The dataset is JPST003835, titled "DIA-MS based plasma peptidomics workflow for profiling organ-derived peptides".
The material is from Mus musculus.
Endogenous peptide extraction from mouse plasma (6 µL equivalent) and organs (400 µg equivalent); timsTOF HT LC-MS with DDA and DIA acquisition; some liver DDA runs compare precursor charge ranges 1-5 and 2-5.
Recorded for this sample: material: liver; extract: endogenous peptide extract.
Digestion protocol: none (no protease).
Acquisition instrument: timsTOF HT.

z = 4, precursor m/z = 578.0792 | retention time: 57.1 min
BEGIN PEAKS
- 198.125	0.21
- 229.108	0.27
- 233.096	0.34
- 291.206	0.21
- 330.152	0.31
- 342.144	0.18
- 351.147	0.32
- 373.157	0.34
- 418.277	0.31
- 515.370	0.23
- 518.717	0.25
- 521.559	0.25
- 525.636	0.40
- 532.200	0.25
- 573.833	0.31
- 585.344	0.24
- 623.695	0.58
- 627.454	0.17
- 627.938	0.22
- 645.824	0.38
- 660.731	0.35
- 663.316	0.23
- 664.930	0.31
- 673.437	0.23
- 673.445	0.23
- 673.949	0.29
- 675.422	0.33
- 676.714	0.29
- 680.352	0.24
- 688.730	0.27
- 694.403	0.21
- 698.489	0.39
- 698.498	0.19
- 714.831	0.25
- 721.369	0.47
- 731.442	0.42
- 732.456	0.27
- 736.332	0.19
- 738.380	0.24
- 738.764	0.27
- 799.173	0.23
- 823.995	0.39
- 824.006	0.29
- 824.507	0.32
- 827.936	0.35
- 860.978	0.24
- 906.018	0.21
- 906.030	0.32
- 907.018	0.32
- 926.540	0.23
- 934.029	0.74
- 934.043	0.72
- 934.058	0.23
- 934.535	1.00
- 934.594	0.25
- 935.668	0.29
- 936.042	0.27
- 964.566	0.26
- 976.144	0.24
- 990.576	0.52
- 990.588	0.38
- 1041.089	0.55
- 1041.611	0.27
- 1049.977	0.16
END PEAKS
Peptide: PMTLGYWDIRGLAHAIRLLL, 90%
Chemical formula: C108H173N29O25S; Calculated mass: 2308.2878 Da; Precursor error: -0.1 ppm; Intensity explained: 28%; Cleavages seen: 9 of 19; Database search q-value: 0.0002; Neutral mass: 2308.288 Da; Residues whose order the peaks leave open: P1-M2, G5-Y6, W7-D8, I9-G11, L12-A13, I16-L20
Interpreted peaks:
330.152,b3
418.277,y7++
573.833,prec-NH3++++
627.454,y5
645.824,b11++
660.731,y17+++
663.316,b6
664.930,y12-NH3++
673.445,y12++
673.949,y12++ M+1
694.403,y18+++
698.489,y6
823.995,y14++
934.043,y16++
990.576,y17++
1041.089,y18++